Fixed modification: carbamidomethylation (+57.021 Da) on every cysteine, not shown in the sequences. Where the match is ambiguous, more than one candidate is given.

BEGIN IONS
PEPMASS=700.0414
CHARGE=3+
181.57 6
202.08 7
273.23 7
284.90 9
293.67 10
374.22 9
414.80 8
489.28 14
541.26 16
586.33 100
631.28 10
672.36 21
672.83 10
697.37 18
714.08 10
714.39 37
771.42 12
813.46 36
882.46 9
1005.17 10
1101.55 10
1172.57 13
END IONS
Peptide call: GTKWIANNWINVDPSRAR (prob. 0.60); alternatively none of these (prob. 0.40)
Precursor neutral mass: 2097.102 Da
Annotation:
b5++: 293.67
y4+: 489.28
b5+: 586.33
b7+: 771.42

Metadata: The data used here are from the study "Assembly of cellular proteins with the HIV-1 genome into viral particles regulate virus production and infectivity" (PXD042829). Material from Homo sapiens was analysed. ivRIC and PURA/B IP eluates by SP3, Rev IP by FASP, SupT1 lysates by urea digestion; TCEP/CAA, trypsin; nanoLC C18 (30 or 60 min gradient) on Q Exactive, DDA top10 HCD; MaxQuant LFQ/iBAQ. Experimental condition: strain: Jurkat Flp-In T-REx; material: GFP-trap immunoprecipitate from cell lysate. Cleaved with trypsin. Data acquired on Q Exactive. Fragments with a clear isotope pattern were recalculated as singly charged ions.